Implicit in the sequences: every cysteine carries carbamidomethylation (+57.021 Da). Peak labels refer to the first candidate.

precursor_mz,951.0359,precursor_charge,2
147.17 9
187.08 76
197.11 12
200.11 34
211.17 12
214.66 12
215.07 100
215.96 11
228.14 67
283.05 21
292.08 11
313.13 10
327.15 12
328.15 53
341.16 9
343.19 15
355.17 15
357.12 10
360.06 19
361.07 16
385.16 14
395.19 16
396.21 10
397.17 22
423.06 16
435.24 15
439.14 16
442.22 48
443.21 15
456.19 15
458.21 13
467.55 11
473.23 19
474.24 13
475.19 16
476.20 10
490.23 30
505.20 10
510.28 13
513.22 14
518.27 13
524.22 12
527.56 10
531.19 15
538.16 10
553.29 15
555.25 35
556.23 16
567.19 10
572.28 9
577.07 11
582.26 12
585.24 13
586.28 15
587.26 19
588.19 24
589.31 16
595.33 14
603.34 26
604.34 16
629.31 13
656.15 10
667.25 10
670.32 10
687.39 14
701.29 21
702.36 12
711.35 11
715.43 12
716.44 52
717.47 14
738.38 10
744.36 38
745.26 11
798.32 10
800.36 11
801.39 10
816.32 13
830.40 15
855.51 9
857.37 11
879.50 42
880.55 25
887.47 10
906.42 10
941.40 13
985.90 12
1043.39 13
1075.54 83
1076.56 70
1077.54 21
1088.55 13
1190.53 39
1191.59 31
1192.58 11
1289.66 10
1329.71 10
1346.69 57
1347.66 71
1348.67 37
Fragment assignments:
m/z 215.07: b2
m/z 1075.54: y9
m/z 187.08: a2
m/z 1076.56: y9 iso1
m/z 1346.69: y12
m/z 328.15: b3
m/z 716.44: y6
m/z 442.22: b4
m/z 879.50: y7
m/z 1190.53: y10
m/z 555.25: b5
m/z 1191.59: y10 iso1
m/z 490.23: y4
m/z 603.34: y5
m/z 880.55: y7 iso1
m/z 473.23: y4-NH3
m/z 556.23: b5 iso1
m/z 443.21: b4 iso1
m/z 586.28: y5-NH3
m/z 343.19: y3-H2O
m/z 717.47: y6 iso1
m/z 595.33: b6-NH3
m/z 197.11: b2-H2O
m/z 711.35: b7
m/z 1329.71: y12-NH3
m/z 906.42: b9-NH3
m/z 1289.66: y11
m/z 147.17: y1
Sequence: DVLNIGVDPVYLLETLK
Assignment confidence: 99%
PTMs: none
Molecular formula: C88H145N19O27
Error: +0.8 ppm
Bond coverage: 12 of 16
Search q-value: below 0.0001
Source protein: FAD dependent oxidoreductase (Tery_0494, Q118X4)
Location: 137-153
Species: Trichodesmium erythraeum
Neutral mass: 1900.057 Da

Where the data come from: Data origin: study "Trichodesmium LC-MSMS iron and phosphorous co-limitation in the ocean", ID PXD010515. This one is from Trichodesmium erythraeum IMS101. Conditions of this sample: strain: IMS101. Peptides were produced with trypsin as the protease. Which instrument? Orbitrap Fusion. Fragment m/z values are accurate only to about 0.5.